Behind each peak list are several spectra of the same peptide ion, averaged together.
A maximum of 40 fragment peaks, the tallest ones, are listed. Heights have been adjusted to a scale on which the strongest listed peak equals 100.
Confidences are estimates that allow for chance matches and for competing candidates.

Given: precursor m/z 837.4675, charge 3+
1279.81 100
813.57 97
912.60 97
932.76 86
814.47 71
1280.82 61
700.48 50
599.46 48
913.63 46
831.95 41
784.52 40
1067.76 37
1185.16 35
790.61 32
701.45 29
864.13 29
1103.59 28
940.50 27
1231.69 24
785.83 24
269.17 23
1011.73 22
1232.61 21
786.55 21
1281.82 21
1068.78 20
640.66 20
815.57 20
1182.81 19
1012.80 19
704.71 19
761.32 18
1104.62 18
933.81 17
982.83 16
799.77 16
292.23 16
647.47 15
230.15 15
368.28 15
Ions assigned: 230.15 b(3), 599.46 y(5), 640.66 y(12) 2+, 647.47 b(7), 700.48 y(6), 701.45 y(6) isotope, 704.71 y(13) 2+, 761.32 y(21) 3+, 784.52 b(8), 785.83 y(14) 2+, 799.77 b(16) 2+, 813.57 y(7), 864.13 y(16) 2+, 912.60 y(8), 913.63 y(8) isotope, 932.76 y(17) 2+, 940.50 b(10), 1011.73 y(9), 1067.76 y(20) 2+, 1103.59 b(11), 1104.62 b(11) isotope, 1182.81 y(11), 1185.16 y(22) 2+, 1231.69 b(12), 1232.61 b(12) isotope, 1279.81 y(12), 1280.82 y(12) isotope
Sequence: AASFGNVHGVYKPGNVVLTPTILR
How sure: 99%
Mods: none | Elemental formula: C115H184N32O31 | Cleavages seen: 14 of 23 | Order taken from the database: G5-V7, G9-V10, G14-N15, P20-R24

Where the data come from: The sample material stems from Escherichia coli. The fragmentation method was HCD. Fragment masses are of low resolution, good to about 0.5 m/z.